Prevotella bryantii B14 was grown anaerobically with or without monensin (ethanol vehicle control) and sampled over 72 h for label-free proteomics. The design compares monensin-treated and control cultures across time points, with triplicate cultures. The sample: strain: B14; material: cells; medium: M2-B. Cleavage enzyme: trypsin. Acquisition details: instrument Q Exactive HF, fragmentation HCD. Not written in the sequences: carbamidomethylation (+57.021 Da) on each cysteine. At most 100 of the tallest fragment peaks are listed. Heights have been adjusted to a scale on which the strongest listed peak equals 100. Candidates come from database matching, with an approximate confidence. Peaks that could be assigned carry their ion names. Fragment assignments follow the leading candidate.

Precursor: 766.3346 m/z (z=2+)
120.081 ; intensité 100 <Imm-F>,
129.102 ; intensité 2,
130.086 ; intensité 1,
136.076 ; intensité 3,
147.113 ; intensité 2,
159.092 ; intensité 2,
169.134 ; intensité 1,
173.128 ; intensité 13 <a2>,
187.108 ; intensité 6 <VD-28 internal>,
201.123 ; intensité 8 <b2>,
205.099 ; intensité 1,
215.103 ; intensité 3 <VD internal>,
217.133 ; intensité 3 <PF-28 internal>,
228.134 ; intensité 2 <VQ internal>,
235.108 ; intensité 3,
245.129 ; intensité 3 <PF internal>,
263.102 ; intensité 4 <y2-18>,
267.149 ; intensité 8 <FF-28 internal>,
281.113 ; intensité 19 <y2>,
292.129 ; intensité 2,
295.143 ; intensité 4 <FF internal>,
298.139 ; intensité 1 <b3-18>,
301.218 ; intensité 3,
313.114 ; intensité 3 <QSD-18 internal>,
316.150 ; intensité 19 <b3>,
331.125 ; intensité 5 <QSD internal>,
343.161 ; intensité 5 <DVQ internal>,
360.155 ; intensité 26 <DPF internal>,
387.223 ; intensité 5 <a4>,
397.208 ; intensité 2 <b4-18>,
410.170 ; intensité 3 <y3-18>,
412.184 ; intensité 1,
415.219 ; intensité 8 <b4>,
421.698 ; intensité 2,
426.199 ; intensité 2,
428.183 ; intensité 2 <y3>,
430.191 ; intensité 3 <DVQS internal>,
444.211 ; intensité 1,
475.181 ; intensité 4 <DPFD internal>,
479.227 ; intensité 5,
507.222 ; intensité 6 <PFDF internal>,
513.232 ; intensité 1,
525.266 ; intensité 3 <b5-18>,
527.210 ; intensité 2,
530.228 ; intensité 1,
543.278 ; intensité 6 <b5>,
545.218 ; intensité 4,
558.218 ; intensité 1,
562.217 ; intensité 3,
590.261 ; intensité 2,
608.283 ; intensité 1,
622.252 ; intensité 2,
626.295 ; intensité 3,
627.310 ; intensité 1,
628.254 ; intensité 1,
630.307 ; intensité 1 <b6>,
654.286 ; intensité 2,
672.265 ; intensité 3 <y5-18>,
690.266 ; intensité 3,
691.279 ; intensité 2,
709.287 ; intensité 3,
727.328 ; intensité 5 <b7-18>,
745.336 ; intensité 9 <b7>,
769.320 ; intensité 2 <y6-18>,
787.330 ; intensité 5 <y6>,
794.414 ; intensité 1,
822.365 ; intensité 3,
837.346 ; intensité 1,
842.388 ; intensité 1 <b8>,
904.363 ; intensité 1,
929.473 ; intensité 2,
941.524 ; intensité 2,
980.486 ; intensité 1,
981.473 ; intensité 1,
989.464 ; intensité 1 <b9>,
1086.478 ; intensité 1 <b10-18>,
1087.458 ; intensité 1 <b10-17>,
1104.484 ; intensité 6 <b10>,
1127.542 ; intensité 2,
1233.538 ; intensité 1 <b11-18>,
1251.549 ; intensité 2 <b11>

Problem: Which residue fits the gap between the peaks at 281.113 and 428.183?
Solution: Gap of 147.070 observed, consistent with residue mass 147.068 for phenylalanine (F).

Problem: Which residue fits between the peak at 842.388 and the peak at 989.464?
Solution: Here the gap is 147.076, a match for phenylalanine (F) with its residue mass of 147.068.

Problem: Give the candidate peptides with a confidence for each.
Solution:
#1 TVDVQSDPFDFFD (almost certain)

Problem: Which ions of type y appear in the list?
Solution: y2, y3 and y6.

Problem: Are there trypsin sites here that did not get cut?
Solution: The peptide contains none.